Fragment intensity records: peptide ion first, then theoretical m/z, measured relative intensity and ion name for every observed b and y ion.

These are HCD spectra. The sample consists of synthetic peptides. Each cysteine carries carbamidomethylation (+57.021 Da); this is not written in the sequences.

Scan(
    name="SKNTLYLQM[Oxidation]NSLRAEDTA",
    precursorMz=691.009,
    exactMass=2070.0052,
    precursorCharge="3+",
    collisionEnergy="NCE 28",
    mz=[191.103,216.134,306.130,330.177,431.225,474.761,544.309,548.279,562.256,648.816,662.310,682.827,707.372,764.359,775.394,783.409,818.927,820.456,862.427,883.449,940.962,948.515,976.469,991.486,992.494,1123.505],
    intensity=[0.43,0.26,0.08,0.13,0.13,0.11,0.22,0.05,0.05,0.10,0.18,0.11,0.36,0.08,0.29,0.07,0.10,0.24,0.24,0.34,1.00,0.21,0.34,0.38,0.11,0.22],
    ann=["y2","b2","y3","b3","b4","b8++","b5","b9++","y10++","b11++","y6","y12++","b6","y13++","y7","b13++","b14++","b7","y8","b15++","b16++","b8","y9","b17++","y17++","y10"]
)

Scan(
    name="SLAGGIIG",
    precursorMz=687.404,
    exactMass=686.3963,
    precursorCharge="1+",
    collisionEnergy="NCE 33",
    mz=[189.123,201.123,272.160,302.207,329.182,386.203,487.287,499.287,612.372],
    intensity=[0.30,0.39,0.17,0.04,0.11,1.00,0.04,0.59,0.07],
    ann=["y2","b2","b3","y3","b4","b5","y6","b6","b7"]
)

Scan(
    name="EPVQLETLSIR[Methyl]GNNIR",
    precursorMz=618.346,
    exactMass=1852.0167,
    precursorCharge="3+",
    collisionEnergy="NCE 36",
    mz=[175.119,227.103,288.203,326.171,428.759,454.230,472.275,528.817,573.310,579.341,643.862,700.404,726.396,764.434,813.968],
    intensity=[0.20,0.04,0.01,0.02,0.03,0.01,0.13,0.10,0.14,0.43,0.81,1.00,0.05,0.47,0.30],
    ann=["y1","b2","y2","b3","y7++","b4","y8++","y9++","y5","y10++","y11++","y12++","b13++","y13++","y14++"]
)

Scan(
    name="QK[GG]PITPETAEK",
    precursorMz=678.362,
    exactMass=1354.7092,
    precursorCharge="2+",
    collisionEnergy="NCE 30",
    mz=[147.113,276.155,347.193,371.204,448.240,493.264,614.333,674.336,775.383,888.467,985.520],
    intensity=[0.03,0.03,0.03,0.12,0.05,0.05,0.03,0.28,0.14,0.04,1.00],
    ann=["y1","y2","y3","b2","y4","y9++","y10++","y6","y7","y8","y9"]
)